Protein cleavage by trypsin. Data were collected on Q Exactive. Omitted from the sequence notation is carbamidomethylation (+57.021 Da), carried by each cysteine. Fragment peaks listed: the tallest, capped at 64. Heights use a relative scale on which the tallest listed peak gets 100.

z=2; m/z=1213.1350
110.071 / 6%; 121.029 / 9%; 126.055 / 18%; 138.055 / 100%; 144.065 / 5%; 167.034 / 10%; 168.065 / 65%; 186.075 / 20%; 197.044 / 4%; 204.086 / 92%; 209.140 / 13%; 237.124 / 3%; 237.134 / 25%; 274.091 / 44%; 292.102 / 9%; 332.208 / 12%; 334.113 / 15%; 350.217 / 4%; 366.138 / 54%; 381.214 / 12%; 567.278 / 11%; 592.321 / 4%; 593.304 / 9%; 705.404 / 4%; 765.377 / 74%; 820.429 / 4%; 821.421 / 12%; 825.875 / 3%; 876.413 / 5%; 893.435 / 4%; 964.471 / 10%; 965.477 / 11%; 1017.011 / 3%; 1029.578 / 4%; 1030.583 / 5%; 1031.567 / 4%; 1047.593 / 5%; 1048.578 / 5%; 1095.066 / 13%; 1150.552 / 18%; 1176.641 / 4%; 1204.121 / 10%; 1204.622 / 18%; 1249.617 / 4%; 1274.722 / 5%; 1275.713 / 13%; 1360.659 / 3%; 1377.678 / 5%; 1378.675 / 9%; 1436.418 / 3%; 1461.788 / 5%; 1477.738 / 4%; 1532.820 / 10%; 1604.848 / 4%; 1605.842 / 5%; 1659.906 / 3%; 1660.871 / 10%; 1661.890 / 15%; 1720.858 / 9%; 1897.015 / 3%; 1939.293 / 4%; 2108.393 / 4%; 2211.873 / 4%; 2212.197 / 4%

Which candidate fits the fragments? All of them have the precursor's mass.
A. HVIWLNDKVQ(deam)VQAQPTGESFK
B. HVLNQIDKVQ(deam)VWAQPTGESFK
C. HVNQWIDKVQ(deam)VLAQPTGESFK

Answer: B
Matched b and y ions stand at 11 for A, 23 for B and 12 for C.

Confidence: 95%
Fragment matches: 381.21 y3, 567.28 y5, 765.38 y7, 893.44 y8, 964.47 y9, 1150.55 y10, 1249.62 y11, 1378.68 y12, 1477.74 y13, 1605.84 y14, 1720.86 y15, 1095.07 y19^2+, 237.13 b2, 350.22 b3, 592.32 b5, 705.40 b6, 820.43 b7, 1047.59 b9, 1176.64 b10, 1275.71 b11, 1461.79 b12, 1532.82 b13, 1660.87 b14, 876.41 y8-NH3, 1360.66 y12-H2O, 332.21 b3-H2O, 1029.58 b9-H2O, 1030.58 b9-NH3, 209.14 a2, 1204.12 precursor-H2O^2+, 1204.62 precursor-NH3^2+, 110.07 imm. H, 965.48 y9 13C